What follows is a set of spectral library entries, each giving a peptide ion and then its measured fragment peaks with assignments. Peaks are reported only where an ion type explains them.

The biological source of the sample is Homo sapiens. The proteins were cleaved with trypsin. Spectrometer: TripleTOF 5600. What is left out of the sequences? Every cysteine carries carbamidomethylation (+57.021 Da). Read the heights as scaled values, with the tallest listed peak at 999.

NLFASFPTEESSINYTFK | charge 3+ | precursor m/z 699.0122
-----
(120.078, 423) = Imm-F
(200.136, 999) = a2
(228.137, 429) = b2
(288.136, 390) = internal-FAS-H2O
(294.177, 423) = y2
(306.146, 270) = internal-FAS
(533.271, 192) = b5
(558.303, 268) = y4
(672.325, 555) = y5
(708.352, 310) = y12++
(785.413, 201) = y6
(860.436, 222) = b8-H2O
(872.442, 238) = y7
(959.482, 627) = y8
(1088.525, 286) = y9
(1415.685, 504) = y12
-----
Certainty: very high

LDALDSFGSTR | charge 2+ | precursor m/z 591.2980
-----
(86.096, 410) = Imm-L/I
(175.121, 172) = y1
(229.119, 659) = b2
(276.165, 142) = y2
(300.156, 467) = b3
(420.221, 351) = y4
(567.297, 381) = y5
(615.299, 150) = b6
(654.316, 999) = y6
(751.341, 189) = y7-H2O
(769.341, 551) = y7
(882.434, 192) = y8
(953.471, 629) = y9
(1068.491, 216) = y10
-----
Certainty: very high

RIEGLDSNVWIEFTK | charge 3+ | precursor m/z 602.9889
-----
(86.095, 999) = Imm-L/I
(120.079, 283) = Imm-F
(147.110, 240) = y1
(456.263, 239) = b4
(506.264, 234) = y4-H2O
(524.284, 236) = y4
(569.350, 298) = b5
(637.364, 820) = y5
(684.367, 995) = b6
(754.376, 320) = b7-NH3
(771.412, 514) = b7
(823.455, 929) = y6
(868.423, 288) = b8-NH3
(885.438, 531) = b8
-----
Certainty: very high